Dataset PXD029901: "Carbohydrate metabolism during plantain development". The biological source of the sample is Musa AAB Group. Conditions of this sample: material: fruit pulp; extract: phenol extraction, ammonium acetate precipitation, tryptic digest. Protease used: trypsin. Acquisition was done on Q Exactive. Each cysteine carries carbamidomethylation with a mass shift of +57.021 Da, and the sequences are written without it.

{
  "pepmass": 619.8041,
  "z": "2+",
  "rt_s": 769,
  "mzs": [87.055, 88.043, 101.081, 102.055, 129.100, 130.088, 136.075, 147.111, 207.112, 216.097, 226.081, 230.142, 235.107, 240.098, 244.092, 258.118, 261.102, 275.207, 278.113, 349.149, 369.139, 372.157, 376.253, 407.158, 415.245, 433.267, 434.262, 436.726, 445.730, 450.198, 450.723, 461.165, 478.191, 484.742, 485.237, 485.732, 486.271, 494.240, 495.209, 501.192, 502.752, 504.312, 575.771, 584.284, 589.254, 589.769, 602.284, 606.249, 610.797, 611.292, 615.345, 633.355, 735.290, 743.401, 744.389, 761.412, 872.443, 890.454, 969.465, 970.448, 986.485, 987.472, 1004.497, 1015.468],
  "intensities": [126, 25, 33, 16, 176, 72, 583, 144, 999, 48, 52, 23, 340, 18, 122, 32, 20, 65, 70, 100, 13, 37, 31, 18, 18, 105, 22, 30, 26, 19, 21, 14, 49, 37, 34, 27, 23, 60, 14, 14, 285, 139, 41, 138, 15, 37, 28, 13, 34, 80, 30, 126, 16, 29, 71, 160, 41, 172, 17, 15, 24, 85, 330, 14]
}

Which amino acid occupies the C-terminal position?
Lysine (K).

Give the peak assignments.
87.055,N immonium
102.055,E immonium
129.100,y(1)-H2O
130.088,y(1)-NH3
136.075,Y immonium
147.111,y(1)
207.112,a(2)
216.097,int(NE-CO)
226.081,int(NE-H2O)
235.107,b(2)
244.092,int(NE)
275.207,y(2)
278.113,int(YN)
349.149,b(3)
376.253,y(3)
407.158,int(YNE)
436.726,y(8)-H2O++
445.730,y(8)++
450.198,a(4)
461.165,b(4)-NH3
478.191,b(4)
494.240,y(9)-NH3++
501.192,int(NEQE)
502.752,y(9)++
504.312,y(5)
575.771,y(10)-NH3++
584.284,y(10)++
606.249,b(5)
610.797,prec-H2O++
611.292,prec-NH3++
615.345,y(6)-H2O
633.355,y(6)
735.290,b(6)
743.401,y(7)-H2O
744.389,y(7)-NH3
761.412,y(7)
872.443,y(8)-H2O
890.454,y(8)
986.485,y(9)-H2O
987.472,y(9)-NH3
1004.497,y(9)

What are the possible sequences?
AYNEQEAGTKK [99%]

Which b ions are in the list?
b2, b3, b4, b5 and b6.